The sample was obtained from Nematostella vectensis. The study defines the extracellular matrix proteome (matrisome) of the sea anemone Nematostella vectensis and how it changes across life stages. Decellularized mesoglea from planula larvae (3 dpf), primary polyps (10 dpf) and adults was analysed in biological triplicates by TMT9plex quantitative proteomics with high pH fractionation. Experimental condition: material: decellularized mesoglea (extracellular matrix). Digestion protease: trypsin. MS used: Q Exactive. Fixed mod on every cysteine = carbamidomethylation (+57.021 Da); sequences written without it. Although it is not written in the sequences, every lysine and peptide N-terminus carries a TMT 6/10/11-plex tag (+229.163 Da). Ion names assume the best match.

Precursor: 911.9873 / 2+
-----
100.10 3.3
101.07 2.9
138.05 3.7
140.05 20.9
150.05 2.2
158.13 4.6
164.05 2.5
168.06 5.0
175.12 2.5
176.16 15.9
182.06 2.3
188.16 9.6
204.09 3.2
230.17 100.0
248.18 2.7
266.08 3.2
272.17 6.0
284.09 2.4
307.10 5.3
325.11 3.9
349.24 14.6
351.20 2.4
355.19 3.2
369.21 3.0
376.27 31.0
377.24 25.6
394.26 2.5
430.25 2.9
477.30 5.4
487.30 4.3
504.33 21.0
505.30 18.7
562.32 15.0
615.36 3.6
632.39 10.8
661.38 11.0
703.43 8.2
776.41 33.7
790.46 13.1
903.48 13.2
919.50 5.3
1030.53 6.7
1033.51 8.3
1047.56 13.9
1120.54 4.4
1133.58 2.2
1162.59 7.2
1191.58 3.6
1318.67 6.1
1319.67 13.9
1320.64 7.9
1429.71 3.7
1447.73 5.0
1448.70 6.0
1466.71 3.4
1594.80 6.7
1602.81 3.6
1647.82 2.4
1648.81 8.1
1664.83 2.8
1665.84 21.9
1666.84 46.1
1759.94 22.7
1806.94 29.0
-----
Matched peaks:
mz,ion
376.27,y1
504.33,y2
632.39,y3
703.43,y4
790.46,y5
919.50,y6
1047.56,y7
1162.59,y8
1318.67,y10
377.24,b1
505.30,b2
562.32,b3
661.38,b4
776.41,b5
1033.51,b7
1120.54,b8
1191.58,b9
487.30,y2-NH3
615.36,y3-NH3
1030.53,y7-NH3
349.24,a1
477.30,a2
101.07,immonium Q
230.17,tag ion
Best candidate: FQGVDQESAQQK, probability 99%
Chemical formula: C73[13C]8H129N19[15N]2O26
Neutral mass: 1821.960 Da
Residues whose order the peaks leave open: none